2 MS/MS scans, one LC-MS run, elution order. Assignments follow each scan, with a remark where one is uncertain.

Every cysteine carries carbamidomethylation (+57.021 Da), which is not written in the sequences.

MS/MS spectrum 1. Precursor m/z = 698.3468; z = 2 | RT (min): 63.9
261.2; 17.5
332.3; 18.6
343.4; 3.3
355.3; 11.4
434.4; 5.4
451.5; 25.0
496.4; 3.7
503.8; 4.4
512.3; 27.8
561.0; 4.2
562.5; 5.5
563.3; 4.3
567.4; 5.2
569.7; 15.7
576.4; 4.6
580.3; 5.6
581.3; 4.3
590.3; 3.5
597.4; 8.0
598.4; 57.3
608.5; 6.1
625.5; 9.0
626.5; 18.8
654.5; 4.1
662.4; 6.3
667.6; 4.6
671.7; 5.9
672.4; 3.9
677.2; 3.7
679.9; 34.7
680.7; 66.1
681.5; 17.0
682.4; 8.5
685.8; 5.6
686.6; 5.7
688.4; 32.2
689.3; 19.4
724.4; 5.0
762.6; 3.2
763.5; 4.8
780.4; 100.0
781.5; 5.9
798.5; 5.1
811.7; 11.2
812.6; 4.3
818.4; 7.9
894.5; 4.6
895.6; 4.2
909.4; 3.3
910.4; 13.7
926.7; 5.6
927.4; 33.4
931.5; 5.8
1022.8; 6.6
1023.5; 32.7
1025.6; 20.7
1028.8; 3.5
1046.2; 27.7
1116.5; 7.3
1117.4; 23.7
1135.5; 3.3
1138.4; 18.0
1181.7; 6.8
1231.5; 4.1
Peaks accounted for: no assignments
Sequences that fit: unassigned

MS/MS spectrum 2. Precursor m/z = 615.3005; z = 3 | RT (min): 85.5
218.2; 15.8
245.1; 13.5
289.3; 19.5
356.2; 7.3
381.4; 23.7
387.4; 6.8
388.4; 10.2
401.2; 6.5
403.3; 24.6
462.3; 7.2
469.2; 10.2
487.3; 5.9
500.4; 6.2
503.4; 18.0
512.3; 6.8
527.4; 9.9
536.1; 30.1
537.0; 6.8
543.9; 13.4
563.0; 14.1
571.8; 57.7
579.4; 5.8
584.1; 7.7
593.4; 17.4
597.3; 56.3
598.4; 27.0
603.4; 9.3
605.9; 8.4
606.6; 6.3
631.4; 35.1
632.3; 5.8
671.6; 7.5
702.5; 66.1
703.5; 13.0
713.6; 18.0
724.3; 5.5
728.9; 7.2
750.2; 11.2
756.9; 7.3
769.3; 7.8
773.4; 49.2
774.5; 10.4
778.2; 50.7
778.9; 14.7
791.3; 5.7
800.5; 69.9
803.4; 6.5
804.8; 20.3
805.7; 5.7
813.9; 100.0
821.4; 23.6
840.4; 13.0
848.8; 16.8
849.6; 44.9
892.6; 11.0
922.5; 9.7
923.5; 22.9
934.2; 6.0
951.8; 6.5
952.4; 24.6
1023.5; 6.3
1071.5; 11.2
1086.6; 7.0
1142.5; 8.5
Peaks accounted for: no assignments
Sequences that fit: unknown

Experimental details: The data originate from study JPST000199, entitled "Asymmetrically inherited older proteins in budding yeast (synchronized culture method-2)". Sample source (organism): Saccharomyces cerevisiae. The sample: run type: fraction series; material: daughter cells; time: one synchronized cell cycle from virgin G1 cells; fraction: 1. Peptides were generated by digestion with trypsin. Instrument | LTQ Orbitrap. Fragment masses are of low resolution, good to about 0.5 m/z.